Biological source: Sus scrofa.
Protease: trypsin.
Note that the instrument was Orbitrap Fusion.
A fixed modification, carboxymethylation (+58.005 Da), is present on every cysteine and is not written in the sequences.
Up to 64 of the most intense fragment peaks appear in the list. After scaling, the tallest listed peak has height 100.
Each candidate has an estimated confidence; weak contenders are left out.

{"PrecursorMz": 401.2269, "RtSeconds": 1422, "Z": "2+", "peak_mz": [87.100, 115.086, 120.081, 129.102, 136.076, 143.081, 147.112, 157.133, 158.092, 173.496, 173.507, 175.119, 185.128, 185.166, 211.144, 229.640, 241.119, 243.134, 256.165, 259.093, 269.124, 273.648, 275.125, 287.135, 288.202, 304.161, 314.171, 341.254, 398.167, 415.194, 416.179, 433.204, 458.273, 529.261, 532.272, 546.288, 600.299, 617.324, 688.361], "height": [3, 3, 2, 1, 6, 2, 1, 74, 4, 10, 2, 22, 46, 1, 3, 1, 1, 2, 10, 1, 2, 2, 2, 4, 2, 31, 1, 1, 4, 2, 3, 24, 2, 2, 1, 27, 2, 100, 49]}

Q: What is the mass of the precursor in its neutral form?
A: 800.439 Da [(m/z − 1.00728) × 2].

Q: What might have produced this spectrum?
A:
- LAALEER (prob. 90%)

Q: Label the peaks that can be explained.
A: y5 = 617.324 | a2 = 157.133 | y6 = 688.361 | b2 = 185.128 | y2 = 304.161 | y4 = 546.288 | y3 = 433.204 | y1 = 175.119 | b3 = 256.165 | y2-NH3 = 287.135 | y1-NH3 = 158.092 | y3-NH3 = 416.179 | int(AA-CO) = 115.086 | y4(2+) = 273.648 | y3-H2O = 415.194 | y5-NH3 = 600.299 | y4-NH3 = 529.261 | int(LE) = 243.134 | int(AA) = 143.081 | int(ALE) = 314.171 | int(EE) = 259.093

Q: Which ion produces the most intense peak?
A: The peak at m/z 617.324 belongs to y5, i.e. the last 5 residues (ALEER), charge 1+.

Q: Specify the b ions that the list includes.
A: b2 and b3.